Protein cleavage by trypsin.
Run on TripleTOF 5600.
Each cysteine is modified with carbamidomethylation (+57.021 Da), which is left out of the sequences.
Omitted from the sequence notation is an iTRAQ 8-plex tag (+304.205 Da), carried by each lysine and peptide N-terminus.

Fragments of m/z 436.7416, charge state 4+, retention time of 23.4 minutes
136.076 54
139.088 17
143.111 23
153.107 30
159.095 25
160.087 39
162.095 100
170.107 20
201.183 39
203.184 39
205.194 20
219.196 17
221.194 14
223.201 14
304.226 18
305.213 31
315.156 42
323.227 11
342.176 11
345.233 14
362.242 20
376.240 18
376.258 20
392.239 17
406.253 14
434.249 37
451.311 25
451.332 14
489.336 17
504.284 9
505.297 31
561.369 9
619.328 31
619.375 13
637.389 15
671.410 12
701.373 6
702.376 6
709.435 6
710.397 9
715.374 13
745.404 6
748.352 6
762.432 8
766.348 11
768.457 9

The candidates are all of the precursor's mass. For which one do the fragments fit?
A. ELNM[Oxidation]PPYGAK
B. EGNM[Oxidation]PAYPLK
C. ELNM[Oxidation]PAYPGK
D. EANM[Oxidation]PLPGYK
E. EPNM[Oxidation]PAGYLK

(D)
Matched b and y ions: 2 for A, 2 for B, 3 for C, 6 for D and 2 for E.

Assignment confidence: 98%
Annotation: 136.076 -> Y immonium | 305.213 -> intact tag | 406.253 -> a1+ | 434.249 -> b1+ | 451.311 -> y1+ | 505.297 -> b2+ | 619.328 -> b3+ | 671.410 -> y3+ | 748.352 -> b4-H2O+ | 768.457 -> y4+